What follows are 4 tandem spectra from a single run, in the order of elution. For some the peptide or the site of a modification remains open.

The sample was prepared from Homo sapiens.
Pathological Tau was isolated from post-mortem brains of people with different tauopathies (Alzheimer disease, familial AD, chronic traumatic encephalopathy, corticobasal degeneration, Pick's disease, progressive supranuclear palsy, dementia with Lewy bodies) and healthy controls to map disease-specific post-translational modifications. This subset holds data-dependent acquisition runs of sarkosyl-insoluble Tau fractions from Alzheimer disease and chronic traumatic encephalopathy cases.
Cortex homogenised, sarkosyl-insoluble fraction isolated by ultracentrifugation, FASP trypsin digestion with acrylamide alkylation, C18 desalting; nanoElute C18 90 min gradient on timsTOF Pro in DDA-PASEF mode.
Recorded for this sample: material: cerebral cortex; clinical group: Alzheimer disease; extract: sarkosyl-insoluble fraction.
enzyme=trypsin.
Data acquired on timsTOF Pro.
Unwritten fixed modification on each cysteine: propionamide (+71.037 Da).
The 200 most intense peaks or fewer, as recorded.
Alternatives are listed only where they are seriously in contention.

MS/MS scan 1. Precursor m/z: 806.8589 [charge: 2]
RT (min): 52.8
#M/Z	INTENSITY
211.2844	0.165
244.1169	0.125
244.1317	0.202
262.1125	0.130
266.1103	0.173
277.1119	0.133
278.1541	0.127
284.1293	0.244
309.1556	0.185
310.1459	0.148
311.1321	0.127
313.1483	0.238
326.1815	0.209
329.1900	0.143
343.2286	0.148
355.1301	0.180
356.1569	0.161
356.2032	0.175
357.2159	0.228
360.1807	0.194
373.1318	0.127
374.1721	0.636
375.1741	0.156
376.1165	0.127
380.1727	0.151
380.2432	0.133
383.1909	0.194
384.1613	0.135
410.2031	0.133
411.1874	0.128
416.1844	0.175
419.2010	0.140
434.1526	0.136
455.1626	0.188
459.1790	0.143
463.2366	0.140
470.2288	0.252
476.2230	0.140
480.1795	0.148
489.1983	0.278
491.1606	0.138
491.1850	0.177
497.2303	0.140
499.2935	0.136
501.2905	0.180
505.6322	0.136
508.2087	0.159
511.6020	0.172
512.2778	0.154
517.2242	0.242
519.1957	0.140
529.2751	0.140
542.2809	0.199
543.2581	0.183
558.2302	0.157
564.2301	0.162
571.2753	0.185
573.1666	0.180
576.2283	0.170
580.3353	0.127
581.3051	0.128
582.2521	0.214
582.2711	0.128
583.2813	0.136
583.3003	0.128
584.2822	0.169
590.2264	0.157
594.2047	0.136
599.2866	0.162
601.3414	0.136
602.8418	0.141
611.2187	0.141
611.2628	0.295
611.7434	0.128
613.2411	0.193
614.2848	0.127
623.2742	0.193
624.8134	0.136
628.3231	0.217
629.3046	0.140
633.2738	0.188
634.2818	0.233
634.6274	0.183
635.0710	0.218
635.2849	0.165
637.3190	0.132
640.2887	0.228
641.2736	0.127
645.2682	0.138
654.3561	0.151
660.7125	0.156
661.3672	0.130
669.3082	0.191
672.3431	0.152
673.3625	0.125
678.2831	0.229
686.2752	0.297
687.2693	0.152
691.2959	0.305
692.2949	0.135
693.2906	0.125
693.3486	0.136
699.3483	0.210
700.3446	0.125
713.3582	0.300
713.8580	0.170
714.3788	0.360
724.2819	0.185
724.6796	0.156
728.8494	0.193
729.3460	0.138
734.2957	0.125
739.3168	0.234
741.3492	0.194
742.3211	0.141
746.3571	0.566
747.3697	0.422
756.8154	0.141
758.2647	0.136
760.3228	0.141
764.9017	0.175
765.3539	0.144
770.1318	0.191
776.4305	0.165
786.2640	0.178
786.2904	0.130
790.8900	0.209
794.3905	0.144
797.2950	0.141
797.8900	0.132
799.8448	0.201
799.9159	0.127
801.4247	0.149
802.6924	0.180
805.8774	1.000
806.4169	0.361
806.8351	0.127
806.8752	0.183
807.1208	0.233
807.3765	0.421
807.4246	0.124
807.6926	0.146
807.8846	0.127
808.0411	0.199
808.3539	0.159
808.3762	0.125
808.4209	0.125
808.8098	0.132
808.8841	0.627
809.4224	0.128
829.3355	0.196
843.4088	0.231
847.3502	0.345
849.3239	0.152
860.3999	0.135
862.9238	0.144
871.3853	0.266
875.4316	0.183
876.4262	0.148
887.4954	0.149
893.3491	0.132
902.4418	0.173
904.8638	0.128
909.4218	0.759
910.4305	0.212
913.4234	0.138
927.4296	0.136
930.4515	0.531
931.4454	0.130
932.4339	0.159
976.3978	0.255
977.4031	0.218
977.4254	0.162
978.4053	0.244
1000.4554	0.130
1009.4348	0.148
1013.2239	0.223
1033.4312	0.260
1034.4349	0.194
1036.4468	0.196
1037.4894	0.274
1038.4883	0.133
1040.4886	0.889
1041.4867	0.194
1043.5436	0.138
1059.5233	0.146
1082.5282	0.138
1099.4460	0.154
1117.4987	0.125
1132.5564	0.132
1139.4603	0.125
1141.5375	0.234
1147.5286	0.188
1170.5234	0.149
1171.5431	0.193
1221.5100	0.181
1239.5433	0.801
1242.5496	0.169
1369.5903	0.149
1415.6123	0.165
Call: HYGFQLYQSDPSGN (0.80)
Ions assigned:
y_3	277.11
y_4	374.17
y_5	489.20
y_6	576.23
b_5	633.27
b_6	746.36
b_7	909.42
b_8	1037.49
b_10	1239.54
y_4-H2O	356.16
y_7-H2O	686.28
y_7-NH3	687.27
y_8-H2O	849.32
b_10-H2O	1221.51
b_10-H2O++	611.26
y_4 isotope	375.17
b_7 isotope	910.43
b_8 isotope	1038.49

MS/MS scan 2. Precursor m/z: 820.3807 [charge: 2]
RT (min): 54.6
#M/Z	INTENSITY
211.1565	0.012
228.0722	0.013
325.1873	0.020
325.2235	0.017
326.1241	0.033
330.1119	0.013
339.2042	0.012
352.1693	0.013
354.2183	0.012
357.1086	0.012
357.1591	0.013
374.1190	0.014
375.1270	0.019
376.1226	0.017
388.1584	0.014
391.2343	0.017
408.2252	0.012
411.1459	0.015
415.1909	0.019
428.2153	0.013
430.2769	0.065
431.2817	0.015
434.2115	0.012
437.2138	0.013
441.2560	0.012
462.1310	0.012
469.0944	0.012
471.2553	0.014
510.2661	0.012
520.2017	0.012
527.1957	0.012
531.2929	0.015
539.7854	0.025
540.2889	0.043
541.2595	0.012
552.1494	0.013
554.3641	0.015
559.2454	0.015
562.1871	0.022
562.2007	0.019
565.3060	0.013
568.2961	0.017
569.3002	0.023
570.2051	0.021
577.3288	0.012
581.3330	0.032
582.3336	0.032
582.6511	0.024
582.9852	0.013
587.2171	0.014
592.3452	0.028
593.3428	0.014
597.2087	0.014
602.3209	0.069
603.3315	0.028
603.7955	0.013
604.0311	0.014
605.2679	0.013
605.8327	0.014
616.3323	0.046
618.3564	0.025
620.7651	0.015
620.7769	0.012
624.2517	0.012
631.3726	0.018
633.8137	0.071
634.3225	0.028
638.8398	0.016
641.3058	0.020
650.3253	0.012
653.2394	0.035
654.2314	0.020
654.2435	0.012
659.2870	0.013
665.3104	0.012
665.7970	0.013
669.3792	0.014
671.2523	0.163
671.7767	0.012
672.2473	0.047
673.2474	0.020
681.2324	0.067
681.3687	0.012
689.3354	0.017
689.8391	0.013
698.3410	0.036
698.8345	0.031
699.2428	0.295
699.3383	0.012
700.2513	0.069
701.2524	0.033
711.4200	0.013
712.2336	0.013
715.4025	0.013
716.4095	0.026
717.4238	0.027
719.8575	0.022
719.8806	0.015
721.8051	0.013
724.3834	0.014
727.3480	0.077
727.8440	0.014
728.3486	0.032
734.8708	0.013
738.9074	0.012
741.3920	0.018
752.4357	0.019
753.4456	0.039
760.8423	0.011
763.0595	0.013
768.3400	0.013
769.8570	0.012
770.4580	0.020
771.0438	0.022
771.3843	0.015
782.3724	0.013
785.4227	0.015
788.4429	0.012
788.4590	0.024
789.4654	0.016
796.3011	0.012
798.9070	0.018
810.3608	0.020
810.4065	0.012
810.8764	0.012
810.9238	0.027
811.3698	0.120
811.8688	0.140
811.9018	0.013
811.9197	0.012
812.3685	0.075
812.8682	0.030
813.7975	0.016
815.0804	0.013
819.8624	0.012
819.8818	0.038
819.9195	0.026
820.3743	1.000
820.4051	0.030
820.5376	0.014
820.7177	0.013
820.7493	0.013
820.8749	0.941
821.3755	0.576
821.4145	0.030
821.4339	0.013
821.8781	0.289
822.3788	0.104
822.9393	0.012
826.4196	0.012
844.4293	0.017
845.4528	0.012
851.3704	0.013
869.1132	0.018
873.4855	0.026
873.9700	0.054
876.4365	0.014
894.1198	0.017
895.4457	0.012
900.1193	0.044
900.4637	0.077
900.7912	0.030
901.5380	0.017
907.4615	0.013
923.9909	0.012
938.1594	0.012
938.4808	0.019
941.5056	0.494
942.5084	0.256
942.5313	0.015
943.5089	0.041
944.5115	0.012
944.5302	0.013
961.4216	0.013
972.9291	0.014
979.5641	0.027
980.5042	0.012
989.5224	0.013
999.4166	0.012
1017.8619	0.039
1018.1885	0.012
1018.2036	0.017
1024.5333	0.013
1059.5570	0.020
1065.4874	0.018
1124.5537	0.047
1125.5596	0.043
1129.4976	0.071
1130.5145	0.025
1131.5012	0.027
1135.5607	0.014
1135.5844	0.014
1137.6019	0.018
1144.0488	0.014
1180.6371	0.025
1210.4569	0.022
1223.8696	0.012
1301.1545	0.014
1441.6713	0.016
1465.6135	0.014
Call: EDEMGHPEIGDAIAR (0.99)
Molecular formula: C67H106N20O26S
Share of listed intensity explained: 37%
Backbone bonds with an ion: 10 of 14
Protein match: Farnesyl pyrophosphate synthase (FDPS, P14324)
Organism: Homo sapiens
Ions assigned:
y_4	430.28
y_6	602.32
y_7	715.40
y_9	941.51
y_9++	471.26
y_10++	539.79
y_11	1135.58
y_11++	568.30
y_12++	633.81
y_13++	698.34
b_3	374.12
b_5	562.19
b_6	699.24
b_7	796.30
b_11	1210.46
b_14	1465.61
y_13-H2O++	689.34
b_6-H2O	681.23
precursor-H2O++	811.37
precursor-NH3++	811.87
precursor++	820.37
y_4 isotope	431.28
y_13-H2O++ isotope	689.84
b_6 isotope	700.25
b_6 2nd isotope	701.25
precursor-NH3++ isotope	812.37
precursor-NH3++ 2nd isotope	812.87
y_9 isotope	942.51
y_9 2nd isotope	943.51
y_9 3rd isotope	944.51

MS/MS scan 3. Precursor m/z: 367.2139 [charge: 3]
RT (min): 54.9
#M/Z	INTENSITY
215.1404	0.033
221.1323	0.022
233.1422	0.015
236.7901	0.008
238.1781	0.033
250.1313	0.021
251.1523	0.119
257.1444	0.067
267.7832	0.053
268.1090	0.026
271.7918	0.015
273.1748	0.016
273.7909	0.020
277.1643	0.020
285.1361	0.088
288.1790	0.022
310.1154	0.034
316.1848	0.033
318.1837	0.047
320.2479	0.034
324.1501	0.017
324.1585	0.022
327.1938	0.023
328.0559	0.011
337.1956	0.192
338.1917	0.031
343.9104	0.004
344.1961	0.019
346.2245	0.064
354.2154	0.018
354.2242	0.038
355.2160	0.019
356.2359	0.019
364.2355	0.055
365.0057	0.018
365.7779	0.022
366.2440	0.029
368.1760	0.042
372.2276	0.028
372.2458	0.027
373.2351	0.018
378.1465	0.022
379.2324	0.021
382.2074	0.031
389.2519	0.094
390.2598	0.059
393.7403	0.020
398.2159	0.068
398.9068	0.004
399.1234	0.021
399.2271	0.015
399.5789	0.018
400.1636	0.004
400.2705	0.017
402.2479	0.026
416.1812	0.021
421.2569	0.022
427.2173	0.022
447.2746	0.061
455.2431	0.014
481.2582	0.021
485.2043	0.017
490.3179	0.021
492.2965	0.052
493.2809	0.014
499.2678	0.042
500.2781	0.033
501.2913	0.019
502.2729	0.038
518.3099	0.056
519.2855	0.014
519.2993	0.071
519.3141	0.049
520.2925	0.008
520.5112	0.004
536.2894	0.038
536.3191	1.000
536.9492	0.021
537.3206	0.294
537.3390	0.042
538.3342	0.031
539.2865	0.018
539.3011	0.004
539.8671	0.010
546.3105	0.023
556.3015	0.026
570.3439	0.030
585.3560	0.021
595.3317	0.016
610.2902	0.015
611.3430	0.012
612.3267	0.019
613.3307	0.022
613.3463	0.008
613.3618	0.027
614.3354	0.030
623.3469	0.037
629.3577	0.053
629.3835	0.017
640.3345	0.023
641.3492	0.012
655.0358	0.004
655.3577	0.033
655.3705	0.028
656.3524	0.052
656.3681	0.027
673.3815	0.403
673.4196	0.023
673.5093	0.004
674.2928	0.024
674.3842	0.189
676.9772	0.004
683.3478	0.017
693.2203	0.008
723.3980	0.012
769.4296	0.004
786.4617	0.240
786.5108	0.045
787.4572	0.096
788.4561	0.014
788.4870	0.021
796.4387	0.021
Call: AEILHFTLR (0.98)
Molecular formula: C51H82N14O13
Share of listed intensity explained: 51%
Backbone bonds with an ion: 4 of 8
Ions assigned:
y_3	389.25
y_4	536.32
y_5	673.38
y_5++	337.20
y_6	786.46
y_6++	393.74
y_3-NH3	372.23
y_4-H2O	518.31
y_4-NH3	519.30
y_5-H2O	655.37
y_5-NH3	656.35
y_6-NH3	769.43
b_5-H2O	546.31
internal TL	215.14
internal LH	251.15
internal HF	285.14
internal ILH	364.24
internal EILH	493.28
internal LHFT	499.27
y_4 isotope	537.32

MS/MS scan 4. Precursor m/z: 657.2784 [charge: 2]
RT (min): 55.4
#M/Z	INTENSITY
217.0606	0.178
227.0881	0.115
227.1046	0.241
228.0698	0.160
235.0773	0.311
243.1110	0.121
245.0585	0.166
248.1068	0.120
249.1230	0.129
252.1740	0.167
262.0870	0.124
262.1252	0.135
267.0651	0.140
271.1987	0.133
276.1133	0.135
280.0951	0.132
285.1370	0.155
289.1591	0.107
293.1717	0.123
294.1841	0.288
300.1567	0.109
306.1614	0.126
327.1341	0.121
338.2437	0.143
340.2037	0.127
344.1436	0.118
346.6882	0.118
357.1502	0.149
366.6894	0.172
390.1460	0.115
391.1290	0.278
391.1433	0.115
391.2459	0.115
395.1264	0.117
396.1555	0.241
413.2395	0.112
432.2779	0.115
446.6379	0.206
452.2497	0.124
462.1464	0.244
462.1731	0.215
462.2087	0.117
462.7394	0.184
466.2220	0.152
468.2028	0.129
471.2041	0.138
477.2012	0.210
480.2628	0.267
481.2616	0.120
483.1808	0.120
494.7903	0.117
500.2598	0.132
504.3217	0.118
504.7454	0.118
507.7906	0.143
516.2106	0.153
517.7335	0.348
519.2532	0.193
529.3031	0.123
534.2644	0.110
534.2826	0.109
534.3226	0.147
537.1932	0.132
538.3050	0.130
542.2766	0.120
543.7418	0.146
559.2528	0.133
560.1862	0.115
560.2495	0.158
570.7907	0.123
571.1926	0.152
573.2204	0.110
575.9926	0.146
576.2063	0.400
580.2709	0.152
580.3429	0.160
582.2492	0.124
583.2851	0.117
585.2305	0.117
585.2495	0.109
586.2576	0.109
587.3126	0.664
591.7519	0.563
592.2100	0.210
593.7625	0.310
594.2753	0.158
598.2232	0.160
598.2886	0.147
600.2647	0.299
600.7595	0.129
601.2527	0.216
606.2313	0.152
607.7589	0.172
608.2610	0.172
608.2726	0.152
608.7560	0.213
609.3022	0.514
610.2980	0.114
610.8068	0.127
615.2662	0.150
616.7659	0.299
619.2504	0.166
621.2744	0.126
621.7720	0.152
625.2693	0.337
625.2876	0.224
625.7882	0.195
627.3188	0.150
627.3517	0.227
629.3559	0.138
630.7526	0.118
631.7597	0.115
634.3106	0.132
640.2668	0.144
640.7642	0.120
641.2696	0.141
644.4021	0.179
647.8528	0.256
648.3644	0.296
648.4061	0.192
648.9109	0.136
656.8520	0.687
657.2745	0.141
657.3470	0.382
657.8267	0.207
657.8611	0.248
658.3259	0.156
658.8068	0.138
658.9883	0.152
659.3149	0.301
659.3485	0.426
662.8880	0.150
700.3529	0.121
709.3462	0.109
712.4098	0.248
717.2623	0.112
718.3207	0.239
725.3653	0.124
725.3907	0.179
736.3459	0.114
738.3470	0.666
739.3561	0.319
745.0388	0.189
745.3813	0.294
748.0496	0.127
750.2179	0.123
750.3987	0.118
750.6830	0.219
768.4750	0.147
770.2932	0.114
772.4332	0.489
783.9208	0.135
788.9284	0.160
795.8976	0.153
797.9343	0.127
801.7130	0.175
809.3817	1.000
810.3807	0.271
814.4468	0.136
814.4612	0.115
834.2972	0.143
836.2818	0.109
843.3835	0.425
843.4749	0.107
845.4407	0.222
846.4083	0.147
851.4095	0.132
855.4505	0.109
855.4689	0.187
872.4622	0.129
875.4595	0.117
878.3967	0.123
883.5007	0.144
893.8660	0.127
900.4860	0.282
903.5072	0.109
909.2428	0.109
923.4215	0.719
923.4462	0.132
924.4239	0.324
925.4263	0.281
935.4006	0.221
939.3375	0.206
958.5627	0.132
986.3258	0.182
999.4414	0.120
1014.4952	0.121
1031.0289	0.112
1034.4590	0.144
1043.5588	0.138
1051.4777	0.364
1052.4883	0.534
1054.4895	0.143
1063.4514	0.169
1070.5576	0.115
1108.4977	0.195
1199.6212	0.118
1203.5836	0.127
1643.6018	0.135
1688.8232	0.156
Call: N(deam)M(ox)QNAEEWFK (0.75); or NM(ox)Q(deam)NAEEWFK (0.20)
The doubt is over which residue is modified.
Protein match: Neurofilament light polypeptide (NEFL, P07196)
Organism: Homo sapiens
Ions assigned for the leading candidate:
y_2	294.18
y_3	480.26
y_4	609.30
y_5	738.35
y_6	809.38
y_7	923.42
y_7++	462.21
y_8	1051.48
b_3	391.13
b_5	576.21
b_7	834.30
y_8-NH3	1034.46
y_8-NH3++	517.73
b_2-H2O	245.06
b_7-CH4SO	770.29
a_2	235.08
precursor++	657.27
internal M(ox)QN	390.15
internal AEEW	516.21
y_3 isotope	481.26
y_5 isotope	739.36
y_6 isotope	810.38
y_7 isotope	924.42
y_7 2nd isotope	925.43